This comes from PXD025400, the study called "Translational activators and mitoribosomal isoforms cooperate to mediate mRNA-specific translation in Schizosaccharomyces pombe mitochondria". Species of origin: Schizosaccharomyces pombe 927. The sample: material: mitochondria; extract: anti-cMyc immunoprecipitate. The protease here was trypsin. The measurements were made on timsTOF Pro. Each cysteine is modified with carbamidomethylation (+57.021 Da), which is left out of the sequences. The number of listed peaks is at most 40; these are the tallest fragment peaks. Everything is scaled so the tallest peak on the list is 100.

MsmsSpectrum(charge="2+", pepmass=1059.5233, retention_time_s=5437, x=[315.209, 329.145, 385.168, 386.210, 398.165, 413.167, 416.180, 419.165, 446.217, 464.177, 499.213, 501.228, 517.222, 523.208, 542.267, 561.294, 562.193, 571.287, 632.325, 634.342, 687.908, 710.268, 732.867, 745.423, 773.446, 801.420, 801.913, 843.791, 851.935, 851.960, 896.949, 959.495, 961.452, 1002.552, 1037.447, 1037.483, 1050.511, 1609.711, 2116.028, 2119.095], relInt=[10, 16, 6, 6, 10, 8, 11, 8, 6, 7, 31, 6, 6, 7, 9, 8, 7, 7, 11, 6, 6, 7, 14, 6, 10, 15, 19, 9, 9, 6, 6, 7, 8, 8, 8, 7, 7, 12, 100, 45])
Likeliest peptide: NDVSTPAGCTISGLLALEDGK (highly likely)
Mods: only the fixed ones
Molecular formula: C88H148N24O34S
Monoisotopic mass: 2117.0310 Da
Share of listed intensity explained: 28%
Protein's organism: Schizosaccharomyces pombe
Precursor neutral mass: 2117.032 Da
What each peak is: 329.145 b3, 398.165 b4-18, 416.180 b4, 499.213 b5-18, 517.222 b5, 561.294 y5, 632.325 y6, 745.423 y7, 801.420 y16^2, 851.935 y17^2, 1002.552 y10, 1050.511 precursor-18^2